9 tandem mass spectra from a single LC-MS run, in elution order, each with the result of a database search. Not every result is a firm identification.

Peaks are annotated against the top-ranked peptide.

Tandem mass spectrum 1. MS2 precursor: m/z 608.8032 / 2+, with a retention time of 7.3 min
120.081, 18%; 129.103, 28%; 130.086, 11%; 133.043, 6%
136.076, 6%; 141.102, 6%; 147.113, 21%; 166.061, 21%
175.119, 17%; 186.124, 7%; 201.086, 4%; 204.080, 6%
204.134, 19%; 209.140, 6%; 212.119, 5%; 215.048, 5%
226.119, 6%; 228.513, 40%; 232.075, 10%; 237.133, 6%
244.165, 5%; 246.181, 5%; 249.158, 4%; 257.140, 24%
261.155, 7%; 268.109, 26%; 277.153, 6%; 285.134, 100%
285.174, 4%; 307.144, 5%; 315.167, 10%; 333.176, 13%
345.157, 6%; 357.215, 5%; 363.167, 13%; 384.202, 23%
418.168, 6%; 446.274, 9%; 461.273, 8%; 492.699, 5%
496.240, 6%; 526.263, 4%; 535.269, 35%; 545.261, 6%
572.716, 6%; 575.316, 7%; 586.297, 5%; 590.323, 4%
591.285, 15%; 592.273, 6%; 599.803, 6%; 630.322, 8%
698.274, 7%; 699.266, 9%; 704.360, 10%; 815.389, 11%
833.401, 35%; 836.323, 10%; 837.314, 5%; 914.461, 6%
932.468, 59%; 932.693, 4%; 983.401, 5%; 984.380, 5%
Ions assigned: y1 (147.11), y2 (204.13), y4 (446.27), y5 (575.32), y6 (704.36), y7 (833.40), y8 (932.47), y9^2 (535.27), b2 (285.13), b3 (384.20), y1-H2O (129.10), y1-NH3 (130.09), y2-H2O (186.12), y7-H2O (815.39), y8-H2O (914.46), y9-H2O^2 (526.26), a2 (257.14), parent-H2O^2 (599.80), int. HV-CO (209.14), int. HV (237.13), immonium F (120.08)
Candidates: {"FHVEEEGK(+57.02)GK": 0.70}

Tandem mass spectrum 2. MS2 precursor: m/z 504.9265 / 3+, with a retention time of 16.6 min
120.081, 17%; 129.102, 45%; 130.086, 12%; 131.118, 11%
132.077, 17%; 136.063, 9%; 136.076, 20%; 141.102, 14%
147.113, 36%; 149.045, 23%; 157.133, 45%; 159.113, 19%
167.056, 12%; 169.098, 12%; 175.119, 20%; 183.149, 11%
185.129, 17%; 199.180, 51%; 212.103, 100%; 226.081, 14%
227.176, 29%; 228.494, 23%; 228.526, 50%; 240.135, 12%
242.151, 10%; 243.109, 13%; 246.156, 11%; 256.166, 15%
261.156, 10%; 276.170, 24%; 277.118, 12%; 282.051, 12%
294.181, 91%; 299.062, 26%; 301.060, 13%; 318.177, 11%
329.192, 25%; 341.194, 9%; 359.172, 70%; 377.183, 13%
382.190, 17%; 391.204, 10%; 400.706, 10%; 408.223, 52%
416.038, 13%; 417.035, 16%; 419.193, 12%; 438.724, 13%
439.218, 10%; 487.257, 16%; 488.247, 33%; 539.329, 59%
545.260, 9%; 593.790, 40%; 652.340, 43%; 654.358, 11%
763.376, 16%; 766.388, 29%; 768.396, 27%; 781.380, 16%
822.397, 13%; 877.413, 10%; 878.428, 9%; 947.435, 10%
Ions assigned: y1 (175.12), y2 (246.16), y7 (947.44), y9^2 (545.26), y10^2 (593.79), b2 (185.13), b3 (256.17), a2 (157.13)
Candidates: {"ALAAPAAEEK(+57.02)EEAR": 0.15, "ALAAPAAEE(+57.02)KEEAR": 0.05, "ALAAPAAEEKE(+57.02)EAR": 0.05, "ALAAPAAEEKEE(+57.02)AR": 0.05}
These differ only in where the modification sits.

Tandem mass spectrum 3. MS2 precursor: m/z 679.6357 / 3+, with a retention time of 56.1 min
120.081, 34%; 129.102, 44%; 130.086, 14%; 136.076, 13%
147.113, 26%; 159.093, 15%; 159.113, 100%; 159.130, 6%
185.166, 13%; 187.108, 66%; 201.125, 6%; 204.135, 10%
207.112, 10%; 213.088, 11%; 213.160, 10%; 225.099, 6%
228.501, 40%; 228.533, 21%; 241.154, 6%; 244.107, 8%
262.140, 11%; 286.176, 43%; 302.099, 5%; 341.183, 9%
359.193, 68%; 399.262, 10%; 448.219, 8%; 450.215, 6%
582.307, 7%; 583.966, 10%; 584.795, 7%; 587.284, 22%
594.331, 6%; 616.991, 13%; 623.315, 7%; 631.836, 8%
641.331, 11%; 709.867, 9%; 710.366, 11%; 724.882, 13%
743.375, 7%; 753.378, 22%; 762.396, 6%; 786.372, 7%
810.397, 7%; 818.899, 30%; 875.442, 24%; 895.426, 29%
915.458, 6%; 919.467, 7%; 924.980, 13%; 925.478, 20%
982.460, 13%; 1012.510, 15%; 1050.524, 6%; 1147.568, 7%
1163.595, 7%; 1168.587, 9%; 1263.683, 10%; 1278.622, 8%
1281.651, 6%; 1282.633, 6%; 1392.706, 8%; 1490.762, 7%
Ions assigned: y1 (147.11), y8 (895.43), y8^2 (448.22), y9 (982.46), y1-H2O (129.10), y1-NH3 (130.09), y2-NH3 (201.13), a2 (207.11), immonium F (120.08), immonium Y (136.08), immonium W (159.09)
Candidates: {"FSGWYDADLSPAGH(+57.02)EEAK": 0.15, "FSGWYDADLSPAGHEE(+57.02)AK": 0.10, "FSGWYDADLSPAGHE(+57.02)EAK": 0.10}
These differ only in where the modification sits.

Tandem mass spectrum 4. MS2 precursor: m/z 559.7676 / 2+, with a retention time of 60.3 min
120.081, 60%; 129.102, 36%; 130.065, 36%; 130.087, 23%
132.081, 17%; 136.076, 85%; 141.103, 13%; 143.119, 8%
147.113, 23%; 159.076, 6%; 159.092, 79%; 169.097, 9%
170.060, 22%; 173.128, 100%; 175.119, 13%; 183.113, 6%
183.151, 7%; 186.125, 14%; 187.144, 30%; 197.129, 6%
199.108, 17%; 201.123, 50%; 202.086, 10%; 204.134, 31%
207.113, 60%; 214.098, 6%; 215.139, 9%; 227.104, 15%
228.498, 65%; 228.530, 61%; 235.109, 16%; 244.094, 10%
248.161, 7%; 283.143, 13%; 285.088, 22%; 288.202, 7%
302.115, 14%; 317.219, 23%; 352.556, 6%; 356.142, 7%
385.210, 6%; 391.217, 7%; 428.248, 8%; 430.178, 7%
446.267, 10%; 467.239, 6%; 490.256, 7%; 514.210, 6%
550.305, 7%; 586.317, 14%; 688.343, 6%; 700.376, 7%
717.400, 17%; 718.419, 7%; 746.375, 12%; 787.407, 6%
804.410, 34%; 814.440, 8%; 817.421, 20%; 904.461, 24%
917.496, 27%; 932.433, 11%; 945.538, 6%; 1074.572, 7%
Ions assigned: y1 (147.11), y3 (446.27), y5 (746.38), y6 (817.42), y7 (932.43), b2 (302.12), y1-H2O (129.10), y1-NH3 (130.09), y3-H2O (428.25), immonium W (159.09)
Candidates: {"WDAWNE(+57.02)LK": 0.35, "WDAWNELK(+57.02)": 0.05}
These differ only in where the modification sits.

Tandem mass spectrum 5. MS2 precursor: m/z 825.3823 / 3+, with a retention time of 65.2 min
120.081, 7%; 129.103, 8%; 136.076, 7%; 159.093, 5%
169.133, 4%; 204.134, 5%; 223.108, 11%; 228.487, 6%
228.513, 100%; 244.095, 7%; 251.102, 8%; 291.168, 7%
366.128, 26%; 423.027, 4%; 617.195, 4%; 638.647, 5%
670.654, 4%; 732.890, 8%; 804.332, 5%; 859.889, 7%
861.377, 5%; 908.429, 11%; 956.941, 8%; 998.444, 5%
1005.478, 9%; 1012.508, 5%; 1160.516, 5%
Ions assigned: nothing assigned
Candidates: unassigned

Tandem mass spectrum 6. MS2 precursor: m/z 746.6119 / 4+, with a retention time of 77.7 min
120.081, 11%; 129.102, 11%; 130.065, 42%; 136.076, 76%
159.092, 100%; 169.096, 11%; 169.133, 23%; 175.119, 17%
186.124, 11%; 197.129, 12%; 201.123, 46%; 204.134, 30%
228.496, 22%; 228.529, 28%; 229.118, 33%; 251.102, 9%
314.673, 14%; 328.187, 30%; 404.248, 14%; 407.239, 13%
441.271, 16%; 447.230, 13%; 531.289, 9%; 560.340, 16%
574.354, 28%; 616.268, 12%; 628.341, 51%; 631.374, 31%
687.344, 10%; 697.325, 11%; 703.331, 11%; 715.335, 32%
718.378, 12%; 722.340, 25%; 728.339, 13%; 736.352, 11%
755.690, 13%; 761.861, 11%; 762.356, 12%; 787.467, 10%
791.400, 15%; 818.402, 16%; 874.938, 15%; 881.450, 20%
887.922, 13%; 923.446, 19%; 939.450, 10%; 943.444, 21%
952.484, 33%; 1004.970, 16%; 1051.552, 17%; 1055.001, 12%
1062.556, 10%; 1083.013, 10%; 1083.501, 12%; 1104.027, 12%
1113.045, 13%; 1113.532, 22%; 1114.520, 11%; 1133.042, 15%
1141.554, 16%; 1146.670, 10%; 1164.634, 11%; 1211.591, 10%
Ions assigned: nothing assigned
Candidates: no confident match

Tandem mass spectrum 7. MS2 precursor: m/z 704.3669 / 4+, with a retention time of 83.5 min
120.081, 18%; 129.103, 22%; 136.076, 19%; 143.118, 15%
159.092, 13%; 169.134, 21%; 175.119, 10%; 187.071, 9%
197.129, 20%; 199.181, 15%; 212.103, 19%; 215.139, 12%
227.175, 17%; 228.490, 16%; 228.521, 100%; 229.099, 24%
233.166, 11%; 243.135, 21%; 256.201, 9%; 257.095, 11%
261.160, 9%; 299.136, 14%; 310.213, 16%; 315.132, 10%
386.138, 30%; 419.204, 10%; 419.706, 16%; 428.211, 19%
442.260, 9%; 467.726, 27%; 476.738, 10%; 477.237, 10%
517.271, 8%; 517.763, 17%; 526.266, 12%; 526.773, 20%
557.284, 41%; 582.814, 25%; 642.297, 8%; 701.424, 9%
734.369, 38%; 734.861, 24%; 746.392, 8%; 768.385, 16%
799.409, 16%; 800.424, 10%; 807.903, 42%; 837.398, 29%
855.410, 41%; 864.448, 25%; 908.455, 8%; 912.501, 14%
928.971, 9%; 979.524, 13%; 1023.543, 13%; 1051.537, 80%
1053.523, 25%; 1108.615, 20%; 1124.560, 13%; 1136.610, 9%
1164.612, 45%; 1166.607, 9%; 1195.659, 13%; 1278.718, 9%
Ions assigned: y7 (855.41), y7^2 (428.21), y9 (1051.54), y9^2 (526.27), y19^2 (1124.56), b3 (310.21), b18^2 (979.52), b21^2 (1136.61), y1-H2O (129.10), y7-H2O (837.40), y7-H2O^2 (419.20), immonium F (120.08), immonium Y (136.08), y7-H2O^2+i (419.71), y9^2+i (526.77)
Candidates: {"LPVPASAPIPFFHRC(+57.02)APVNISC(+57.02)YAK as its M+2 isotope": 0.55}

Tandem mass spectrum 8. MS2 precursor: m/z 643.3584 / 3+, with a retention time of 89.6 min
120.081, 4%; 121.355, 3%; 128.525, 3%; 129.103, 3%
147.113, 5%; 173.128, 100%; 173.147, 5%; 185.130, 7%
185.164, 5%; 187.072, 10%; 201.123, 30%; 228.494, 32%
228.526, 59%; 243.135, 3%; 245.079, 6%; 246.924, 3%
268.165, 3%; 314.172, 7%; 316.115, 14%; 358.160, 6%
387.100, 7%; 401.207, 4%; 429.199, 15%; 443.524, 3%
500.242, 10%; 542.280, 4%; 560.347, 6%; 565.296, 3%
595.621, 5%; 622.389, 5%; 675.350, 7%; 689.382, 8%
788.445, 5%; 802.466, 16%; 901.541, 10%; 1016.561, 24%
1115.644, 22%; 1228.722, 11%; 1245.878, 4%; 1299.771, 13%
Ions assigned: y1 (147.11), y4 (560.35), y5 (689.38), y6 (802.47), y7 (901.54), y8 (1016.56), y9 (1115.64), y10 (1228.72), y11 (1299.77), b2 (201.12), y1-H2O (129.10), a2 (173.13), int. LA (185.13), int. AD (187.07), int. EL (243.14), int. DE (245.08), int. ELA (314.17), int. ADE (316.12), int. DEL (358.16), int. LADE (429.20)
Candidates: {"SLADELALVDVLEDK(+57.02)LK": 0.50, "SLADELALVDVLED(+57.02)KLK": 0.20}
These differ only in where the modification sits.

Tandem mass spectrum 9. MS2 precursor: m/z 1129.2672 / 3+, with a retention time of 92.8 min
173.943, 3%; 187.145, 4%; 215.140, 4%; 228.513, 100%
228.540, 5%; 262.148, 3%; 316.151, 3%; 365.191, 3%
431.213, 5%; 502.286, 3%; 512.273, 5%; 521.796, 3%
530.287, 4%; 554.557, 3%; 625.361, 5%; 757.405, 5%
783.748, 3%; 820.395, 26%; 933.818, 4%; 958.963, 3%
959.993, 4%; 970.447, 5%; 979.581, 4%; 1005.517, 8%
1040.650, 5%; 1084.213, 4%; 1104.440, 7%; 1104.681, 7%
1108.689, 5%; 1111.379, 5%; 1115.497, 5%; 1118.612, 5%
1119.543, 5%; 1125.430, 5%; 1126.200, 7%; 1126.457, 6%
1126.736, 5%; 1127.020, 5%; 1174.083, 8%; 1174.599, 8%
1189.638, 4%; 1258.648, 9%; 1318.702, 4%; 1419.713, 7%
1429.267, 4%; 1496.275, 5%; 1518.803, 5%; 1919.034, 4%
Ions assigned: y8 (820.40), y9 (1005.52), y10 (1118.61), y11 (1189.64), y13 (1419.71), y14 (1518.80), y25^2 (1258.65), b2 (215.14), b4 (431.21), b5 (530.29), b7 (757.41), b5-H2O (512.27), b6-H2O (625.36), a2 (187.15), a5 (502.29), int. TDV (316.15)
Candidates: {"TITDVINIGIGGSDLGPLMVTEALK(+57.02)PYSSGGPR": 0.40}

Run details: Material from Homo sapiens was analysed. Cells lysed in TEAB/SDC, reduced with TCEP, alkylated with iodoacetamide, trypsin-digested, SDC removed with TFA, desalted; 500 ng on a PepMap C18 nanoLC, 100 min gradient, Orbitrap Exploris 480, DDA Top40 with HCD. The proteins were cleaved with trypsin. Setup: Orbitrap Exploris 480, HCD.